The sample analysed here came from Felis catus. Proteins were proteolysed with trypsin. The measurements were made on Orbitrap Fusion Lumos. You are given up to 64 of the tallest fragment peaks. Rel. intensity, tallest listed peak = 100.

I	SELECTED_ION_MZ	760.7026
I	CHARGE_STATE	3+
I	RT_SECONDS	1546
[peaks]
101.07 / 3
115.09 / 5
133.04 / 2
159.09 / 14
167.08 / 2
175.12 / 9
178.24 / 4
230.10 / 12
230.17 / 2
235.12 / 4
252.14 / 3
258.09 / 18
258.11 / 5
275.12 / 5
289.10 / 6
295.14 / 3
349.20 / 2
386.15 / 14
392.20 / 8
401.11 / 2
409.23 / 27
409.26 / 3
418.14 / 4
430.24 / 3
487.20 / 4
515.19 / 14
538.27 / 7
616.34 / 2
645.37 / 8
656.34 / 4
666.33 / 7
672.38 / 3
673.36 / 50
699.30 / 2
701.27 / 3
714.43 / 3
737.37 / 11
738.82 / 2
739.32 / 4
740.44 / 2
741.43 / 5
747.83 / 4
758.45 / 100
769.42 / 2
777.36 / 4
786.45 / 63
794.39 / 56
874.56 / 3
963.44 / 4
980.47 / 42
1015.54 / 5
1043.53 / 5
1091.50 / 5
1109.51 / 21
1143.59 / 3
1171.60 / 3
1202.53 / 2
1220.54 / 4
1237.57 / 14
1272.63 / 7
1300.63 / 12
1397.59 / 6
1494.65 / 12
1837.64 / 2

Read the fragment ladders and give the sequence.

For the precursor at m/z 760.7026 in charge state 3+, the neutral mass is 2279.086 Da.

y ladder from the C-terminus, baseline water + proton = 19.018:
y1 175.12: +156.10 = R
y3 409.23: +234.11 = a gap that could be A + Y, or F + S, or H + P
y4 538.27: +129.04 = E
y5 666.33: +128.06 = Q
y6 737.37: +71.04 = A
y7 794.39: +57.02 = G
y8 980.47: +186.08 = W
y9 1109.51: +129.04 = E
y10 1237.57: +128.06 = Q
y11 1397.59: +160.02 = C(+57.02)
y12 1494.65: +97.06 = P
Step from the final y ion to the whole peptide (MH+): 785.44 = an unresolved gap

b ions: N-terminus first, starting mass one proton (1.007):
b 430.24: +429.23 = an unresolved gap
b 616.34: +186.10 = a gap that could be S + V
b 673.36: +57.02 = G
b 786.45: +113.09 = L/I
b 1043.53: +257.08 = a gap that could be C(+57.02) + P
b 1171.60: +128.07 = Q
b 1300.63: +129.03 = E

Combined: {429.23}{186.10}GLPC[Carbamidomethyl]QEWGAQE{234.11}R. These steps give only the mass of each gap. Each L may be isoleucine.

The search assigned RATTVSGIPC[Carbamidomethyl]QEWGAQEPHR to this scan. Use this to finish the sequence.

The gap of 429.23 is RATT, calculated 429.234.
The gap of 186.10 is VS, calculated 186.100.
The gap of 234.11 is PH, calculated 234.112.
The whole peptide comes to 2279.087 Da, against 2279.086 measured.

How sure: very high
Peak labels: {"175.12": "y1", "409.23": "y3", "538.27": "y4", "666.33": "y5", "737.37": "y6", "794.39": "y7", "980.47": "y8", "1109.51": "y9", "1237.57": "y10", "1397.59": "y11", "699.30": "y11++", "1494.65": "y12", "747.83": "y12++", "430.24": "b4", "616.34": "b6", "673.36": "b7", "786.45": "b8", "1043.53": "b10", "1171.60": "b11", "1300.63": "b12", "392.20": "y3-NH3", "777.36": "y7-NH3", "963.44": "y8-NH3", "1091.50": "y9-H2O", "1220.54": "y10-NH3", "738.82": "y12-H2O++", "739.32": "y12-NH3++", "656.34": "b7-NH3", "769.42": "b8-NH3", "645.37": "a7", "758.45": "a8", "1015.54": "a10", "1143.59": "a11", "1272.63": "a12", "230.10": "int(PC[Carbamidomethyl]-CO)", "235.12": "int(PH)", "258.09": "int(PC[Carbamidomethyl])", "258.11": "int(QE)", "289.10": "int(C[Carbamidomethyl]Q)", "386.15": "int(PC[Carbamidomethyl]Q)", "418.14": "int(C[Carbamidomethyl]QE)", "515.19": "int(PC[Carbamidomethyl]QE)", "701.27": "int(PC[Carbamidomethyl]QEW)", "101.07": "immonium Q", "133.04": "immonium C(cam)", "159.09": "immonium W"}